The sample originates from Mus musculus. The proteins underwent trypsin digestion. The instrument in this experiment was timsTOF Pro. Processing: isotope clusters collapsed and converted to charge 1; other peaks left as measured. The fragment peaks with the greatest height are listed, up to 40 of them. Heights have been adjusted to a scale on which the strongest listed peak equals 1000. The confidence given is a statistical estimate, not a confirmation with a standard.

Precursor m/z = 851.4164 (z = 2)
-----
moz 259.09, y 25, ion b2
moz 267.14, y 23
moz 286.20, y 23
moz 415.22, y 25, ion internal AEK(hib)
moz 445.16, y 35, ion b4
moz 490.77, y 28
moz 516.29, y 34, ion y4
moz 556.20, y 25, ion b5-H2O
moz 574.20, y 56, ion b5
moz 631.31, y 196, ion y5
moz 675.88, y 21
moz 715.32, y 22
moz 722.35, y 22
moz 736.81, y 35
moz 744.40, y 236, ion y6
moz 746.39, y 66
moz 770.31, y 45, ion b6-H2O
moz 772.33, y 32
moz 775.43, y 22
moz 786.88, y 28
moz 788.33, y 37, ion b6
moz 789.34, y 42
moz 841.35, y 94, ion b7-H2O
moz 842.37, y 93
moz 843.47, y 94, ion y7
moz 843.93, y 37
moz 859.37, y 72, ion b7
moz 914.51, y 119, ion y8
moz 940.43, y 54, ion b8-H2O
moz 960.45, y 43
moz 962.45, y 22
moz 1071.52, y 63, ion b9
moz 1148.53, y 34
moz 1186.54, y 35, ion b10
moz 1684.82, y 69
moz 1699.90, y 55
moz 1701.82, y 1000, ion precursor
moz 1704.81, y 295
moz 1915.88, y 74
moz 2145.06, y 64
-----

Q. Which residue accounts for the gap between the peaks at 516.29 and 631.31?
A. With a residue mass of 115.03, aspartate (D) matches the gap of 115.02.

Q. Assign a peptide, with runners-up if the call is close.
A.
  EEDAEK(hib)AVIDLNNR (0.90)

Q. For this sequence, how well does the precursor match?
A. -2.0 ppm, based on a calculated m/z of 851.4181.